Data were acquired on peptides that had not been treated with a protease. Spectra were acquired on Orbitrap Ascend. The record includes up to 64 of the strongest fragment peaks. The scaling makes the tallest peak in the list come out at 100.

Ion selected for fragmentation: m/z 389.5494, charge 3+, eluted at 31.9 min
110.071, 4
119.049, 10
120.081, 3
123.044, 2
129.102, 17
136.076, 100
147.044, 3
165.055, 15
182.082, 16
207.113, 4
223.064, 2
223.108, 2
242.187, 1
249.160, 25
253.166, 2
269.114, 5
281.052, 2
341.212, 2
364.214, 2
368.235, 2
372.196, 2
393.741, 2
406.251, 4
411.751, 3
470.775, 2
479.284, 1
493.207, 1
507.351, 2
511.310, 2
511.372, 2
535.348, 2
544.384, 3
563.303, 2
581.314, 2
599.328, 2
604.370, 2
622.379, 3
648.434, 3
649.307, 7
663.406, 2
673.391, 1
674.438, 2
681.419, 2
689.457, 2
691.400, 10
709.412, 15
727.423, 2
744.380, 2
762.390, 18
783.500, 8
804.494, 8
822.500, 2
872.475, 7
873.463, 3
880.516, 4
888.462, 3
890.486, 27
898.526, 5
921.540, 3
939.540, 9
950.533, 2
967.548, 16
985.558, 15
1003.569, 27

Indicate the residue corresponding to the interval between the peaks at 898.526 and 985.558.
Observed 87.032, residue mass 87.032, matched to serine (S).

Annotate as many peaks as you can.
  182.082 y1 +Y
  269.114 y2 +S
  493.207 y4 +HS
  649.307 y5 +R
  762.390 y6 +I
  890.486 y7 +K
  1003.569 y8 +L
  674.438 b5
  406.251 b6++ +H
  898.526 b7 +S
  985.558 b8 +S
  744.380 y6-H2O
  872.475 y7-H2O
  873.463 y7-NH3
  880.516 b7-H2O
  967.548 b8-H2O
  249.160 a2
  242.187 LK internal
  511.372 LKIR internal
  535.348 KIRH internal
  110.071 immonium H
  136.076 immonium Y

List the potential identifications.
YLKIRHSSY
Confidence: 99%

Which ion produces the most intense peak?
The signal at m/z 136.076 is annotated immonium Y: the immonium ion of tyrosine.

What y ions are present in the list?
y1, y2, y4, y5, y6, y7 and y8.

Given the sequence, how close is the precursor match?
Theory gives m/z 389.5487; the error is then +1.7 ppm.